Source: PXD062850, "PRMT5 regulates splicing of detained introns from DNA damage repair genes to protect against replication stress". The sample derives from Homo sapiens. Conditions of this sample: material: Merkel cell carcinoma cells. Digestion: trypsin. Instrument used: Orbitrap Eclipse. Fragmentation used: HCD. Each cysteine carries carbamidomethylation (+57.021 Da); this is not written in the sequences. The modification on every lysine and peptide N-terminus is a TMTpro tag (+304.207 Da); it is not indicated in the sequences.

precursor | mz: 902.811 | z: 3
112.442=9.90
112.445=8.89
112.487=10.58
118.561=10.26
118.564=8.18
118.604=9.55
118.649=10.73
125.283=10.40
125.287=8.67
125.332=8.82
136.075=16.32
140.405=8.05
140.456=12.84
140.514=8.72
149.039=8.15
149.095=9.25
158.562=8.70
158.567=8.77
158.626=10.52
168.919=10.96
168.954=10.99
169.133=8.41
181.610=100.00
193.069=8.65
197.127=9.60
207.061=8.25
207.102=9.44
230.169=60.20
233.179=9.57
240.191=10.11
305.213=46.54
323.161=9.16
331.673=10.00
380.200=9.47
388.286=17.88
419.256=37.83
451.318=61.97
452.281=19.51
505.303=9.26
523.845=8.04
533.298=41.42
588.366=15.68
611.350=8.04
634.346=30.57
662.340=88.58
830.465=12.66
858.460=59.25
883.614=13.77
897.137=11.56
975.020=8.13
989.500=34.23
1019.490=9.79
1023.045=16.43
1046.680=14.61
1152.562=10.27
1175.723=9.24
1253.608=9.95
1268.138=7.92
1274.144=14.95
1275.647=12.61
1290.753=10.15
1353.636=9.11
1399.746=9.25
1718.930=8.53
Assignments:
y1: 451.32
y2: 883.61
y3: 1046.68
y3++: 523.85
y4: 1175.72
y4++: 588.37
y5: 1290.75
y11++: 1023.05
b1: 419.26
b2: 533.30
b3: 662.34
b5: 858.46
b6: 989.50
b7: 1152.56
b8: 1253.61
a2: 505.30
a3: 634.35
a5: 830.47
prec-NH3+++: 897.14
int(PV-CO): 169.13
int(PV): 197.13
Y immonium: 136.08
cleaved tag: 305.21
Candidate: NNEPVMYTYDEYKK 99%
Molecular formula: C104[13C]21H191N21[15N]6O36S; Protein's organism: Homo sapiens; Stretches of unproven order: P4-V5